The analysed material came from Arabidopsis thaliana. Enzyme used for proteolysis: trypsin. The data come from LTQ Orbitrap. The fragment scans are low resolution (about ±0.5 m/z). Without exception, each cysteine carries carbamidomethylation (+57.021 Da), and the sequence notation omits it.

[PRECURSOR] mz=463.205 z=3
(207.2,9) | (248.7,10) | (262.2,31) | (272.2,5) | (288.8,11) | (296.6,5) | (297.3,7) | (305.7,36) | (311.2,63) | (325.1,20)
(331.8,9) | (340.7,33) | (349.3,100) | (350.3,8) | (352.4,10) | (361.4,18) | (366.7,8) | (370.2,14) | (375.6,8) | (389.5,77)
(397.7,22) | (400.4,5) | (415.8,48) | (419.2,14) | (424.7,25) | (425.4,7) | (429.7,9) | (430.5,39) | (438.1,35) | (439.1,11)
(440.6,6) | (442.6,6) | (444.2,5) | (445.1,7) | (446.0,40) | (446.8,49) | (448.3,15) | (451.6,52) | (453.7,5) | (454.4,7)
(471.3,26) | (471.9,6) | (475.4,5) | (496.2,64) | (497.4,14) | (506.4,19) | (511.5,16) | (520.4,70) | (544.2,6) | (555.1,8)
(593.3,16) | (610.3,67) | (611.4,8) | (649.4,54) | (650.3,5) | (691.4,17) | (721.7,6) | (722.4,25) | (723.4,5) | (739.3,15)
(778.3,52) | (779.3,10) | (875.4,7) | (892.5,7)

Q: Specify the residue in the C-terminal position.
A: That is arginine (R).

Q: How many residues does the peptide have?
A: It has 11 residues.

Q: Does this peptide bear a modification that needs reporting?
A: Yes, it carries phosphorylation on S3.

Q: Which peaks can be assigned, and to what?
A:
- 262.2: y2 +SR
- 349.3: y3 +S
- 496.2: y4 +F
- 248.7: y4^2+
- 610.3: y5 +N
- 305.7: y5^2+
- 739.3: y6 +E
- 370.2: y6^2+
- 475.4: y8^2+ +PL
- 272.2: b2 +DR
- 649.4: b5 +S(ph)PL
- 325.1: b5^2+
- 778.3: b6 +E
- 389.5: b6^2+
- 892.5: b7 +N
- 446.8: b7^2+
- 520.4: b8^2+ +F
- 593.3: y5-NH3
- 722.4: y6-NH3
- 361.4: y6-H2O^2+
- 340.7: b6-H3PO4^2+
- 875.4: b7-NH3
- 397.7: b7-H3PO4^2+
- 471.3: b8-H3PO4^2+
- 430.5: precursor-H3PO4^3+
- 350.3: y3 iso1
- 611.4: y5 iso1
- 650.3: b5 iso1
- 723.4: y6-NH3 iso1
- 779.3: b6 iso1

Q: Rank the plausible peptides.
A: {"DRS(ph)PLENFSSR": "99%"}

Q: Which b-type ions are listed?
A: b2, b5, b6, b7 and b8.

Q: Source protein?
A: DEUBAD domain-containing protein (AXX17_At3g39690, A0A178VGC6), residues 615 to 625 (not unique: other genes encoding it, 3).

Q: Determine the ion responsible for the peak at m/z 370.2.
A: The annotation at m/z 370.2 is y6^2+, which stands for the last 6 residues (ENFSSR), charge 2+.

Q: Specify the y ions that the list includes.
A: y2, y3, y4, y5, y6 and y8.